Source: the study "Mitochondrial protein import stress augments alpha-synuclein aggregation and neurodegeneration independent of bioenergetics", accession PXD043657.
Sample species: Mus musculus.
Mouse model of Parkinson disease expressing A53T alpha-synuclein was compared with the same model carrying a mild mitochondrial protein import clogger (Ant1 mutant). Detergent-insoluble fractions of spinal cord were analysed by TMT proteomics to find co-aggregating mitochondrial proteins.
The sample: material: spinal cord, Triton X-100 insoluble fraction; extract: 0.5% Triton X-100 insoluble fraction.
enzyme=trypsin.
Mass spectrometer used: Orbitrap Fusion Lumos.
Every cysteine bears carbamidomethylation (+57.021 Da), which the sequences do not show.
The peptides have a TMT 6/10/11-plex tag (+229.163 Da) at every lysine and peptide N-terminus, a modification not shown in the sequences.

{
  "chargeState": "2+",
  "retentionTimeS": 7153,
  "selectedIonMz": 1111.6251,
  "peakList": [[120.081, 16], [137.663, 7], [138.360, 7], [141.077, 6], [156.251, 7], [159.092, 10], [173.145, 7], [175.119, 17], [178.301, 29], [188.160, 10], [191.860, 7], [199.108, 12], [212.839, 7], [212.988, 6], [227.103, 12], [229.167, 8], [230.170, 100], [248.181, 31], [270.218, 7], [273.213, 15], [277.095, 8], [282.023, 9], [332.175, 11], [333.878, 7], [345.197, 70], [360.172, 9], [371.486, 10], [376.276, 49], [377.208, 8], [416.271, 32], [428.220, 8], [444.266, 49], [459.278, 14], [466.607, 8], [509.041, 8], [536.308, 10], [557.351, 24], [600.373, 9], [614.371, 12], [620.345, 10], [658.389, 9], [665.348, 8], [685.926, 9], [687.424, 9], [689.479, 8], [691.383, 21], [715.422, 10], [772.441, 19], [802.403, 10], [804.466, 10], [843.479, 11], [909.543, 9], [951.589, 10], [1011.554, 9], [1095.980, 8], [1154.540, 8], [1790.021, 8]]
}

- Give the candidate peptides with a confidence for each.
    DVLGTGAFSEVILAEDK, probability 0.99

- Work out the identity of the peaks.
  120.081 -> imm(F), 230.170 -> tag ion, 345.197 -> b1, 376.276 -> y1, 416.271 -> a2, 444.266 -> b2, 557.351 -> b3, 614.371 -> b4, 620.345 -> y3, 687.424 -> a5, 691.383 -> y4, 715.422 -> b5, 772.441 -> b6, 804.466 -> y5, 843.479 -> b7

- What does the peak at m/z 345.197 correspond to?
  The peak at m/z 345.197 is assigned to b1, which represents the first residue (D), charge 1+.